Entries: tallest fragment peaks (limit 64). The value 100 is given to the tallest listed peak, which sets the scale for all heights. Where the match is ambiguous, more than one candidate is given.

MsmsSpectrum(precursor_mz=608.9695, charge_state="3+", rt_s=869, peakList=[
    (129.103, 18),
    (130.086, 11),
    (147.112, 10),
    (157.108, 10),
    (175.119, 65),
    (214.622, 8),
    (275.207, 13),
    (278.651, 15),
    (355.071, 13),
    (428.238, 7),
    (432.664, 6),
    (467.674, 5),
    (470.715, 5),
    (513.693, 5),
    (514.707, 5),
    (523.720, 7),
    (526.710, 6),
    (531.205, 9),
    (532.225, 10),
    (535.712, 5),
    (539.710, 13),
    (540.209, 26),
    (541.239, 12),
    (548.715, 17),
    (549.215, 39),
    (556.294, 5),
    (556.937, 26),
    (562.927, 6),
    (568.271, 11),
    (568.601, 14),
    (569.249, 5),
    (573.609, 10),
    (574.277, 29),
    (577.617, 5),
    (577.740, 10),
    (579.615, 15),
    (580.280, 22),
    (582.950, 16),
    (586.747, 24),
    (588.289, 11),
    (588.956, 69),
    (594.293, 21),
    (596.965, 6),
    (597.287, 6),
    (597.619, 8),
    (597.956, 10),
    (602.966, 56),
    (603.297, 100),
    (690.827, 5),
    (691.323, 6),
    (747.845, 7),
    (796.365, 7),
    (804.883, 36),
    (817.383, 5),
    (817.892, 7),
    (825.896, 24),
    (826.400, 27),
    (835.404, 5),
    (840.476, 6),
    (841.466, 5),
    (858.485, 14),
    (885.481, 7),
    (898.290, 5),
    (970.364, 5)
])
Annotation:
* 175.119 = y1 +R
* 470.715 = y7++
* 556.937 = y14+++
* 885.481 = b8
* 690.827 = b12++
* 747.845 = b13++ +N
* 825.896 = b14++ +R
* 157.108 = y1-H2O
* 428.238 = y3-NH3
* 214.622 = y3-NH3++
* 556.294 = y4-H2O
* 278.651 = y4-H2O++
* 817.383 = b14-NH3++
* 602.966 = precursor-H2O+++
* 603.297 = precursor-NH3+++
* 691.323 = b12++ M+1
* 817.892 = b14-NH3++ M+1
* 826.400 = b14++ M+1
Interpretation: RLQSIGTENTEENRR and a sodium ion in place of a proton (+21.982 Da), position not fixed by the fragments (confidence 0.35)

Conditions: The origin of the sample is Mus musculus. Protease for the digest: trypsin. Measured on Q Exactive HF (HCD).